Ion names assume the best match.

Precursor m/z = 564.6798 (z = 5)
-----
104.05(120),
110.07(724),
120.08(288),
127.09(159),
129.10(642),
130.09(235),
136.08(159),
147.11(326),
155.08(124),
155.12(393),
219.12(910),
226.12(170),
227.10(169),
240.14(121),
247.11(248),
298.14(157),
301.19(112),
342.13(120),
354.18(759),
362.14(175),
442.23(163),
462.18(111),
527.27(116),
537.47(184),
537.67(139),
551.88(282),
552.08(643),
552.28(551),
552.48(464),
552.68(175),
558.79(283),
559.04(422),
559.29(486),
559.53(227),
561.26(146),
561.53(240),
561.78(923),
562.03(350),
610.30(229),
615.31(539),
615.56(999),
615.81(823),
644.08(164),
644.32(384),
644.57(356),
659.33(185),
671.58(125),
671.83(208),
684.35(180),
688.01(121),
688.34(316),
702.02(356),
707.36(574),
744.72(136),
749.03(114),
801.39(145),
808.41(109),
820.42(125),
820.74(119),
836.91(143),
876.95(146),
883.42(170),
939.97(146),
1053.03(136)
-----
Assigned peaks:
imm(M): 104.05
imm(H): 110.07
imm(F): 120.08
y1-H2O: 129.10
y1-NH3: 130.09
imm(Y): 136.08
y1: 147.11
a2: 219.12
b2: 247.11
b3-CH4SO: 298.14
int. DPE: 342.13
y6++: 354.18
b3: 362.14
int. PGC[Carbamidomethyl]F: 462.18
int. PQLGM: 527.27
p-CH4SO^5: 551.88
p-CH4SO^5 iso1: 552.08
p-CH4SO^5 iso2: 552.28
p-CH4SO^5 iso3: 552.48
y5: 610.30
y17+++: 702.02
y6: 707.36
y18+++: 744.72
y14++: 883.42
y15++: 939.97
Assignment: M[Oxidation]VDPEKPQLGMIDRWYHPGC[Carbamidomethyl]FVK (90%)
Modified residues: oxidation on M1 and carbamidomethylation on C20
Molecular formula: C127H191N33O34S3
Theoretical neutral mass: 2818.3393 Da
Share of listed intensity explained: 45%
Bond coverage: 9 of 22
Source protein: Poly [ADP-ribose] polymerase 1 (PARP1, P09874)
Location: 143-165
Observed mass: 2818.363 Da
Stretches of unproven order: M1-V2, P4-E5, P7-Q8, G10-H17, G19-V22

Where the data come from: Sample from Homo sapiens. Conditions of this sample: extract: whole proteome; method: triplex SILAC (light/medium/heavy), basic reversed-phase fractionation, Q Exactive; silac mix: light DMSO, medium lenalidomide 1 uM, heavy lenalidomide 10 uM; fraction: 23. Enzyme used for proteolysis: trypsin. Fragmentation technique: HCD.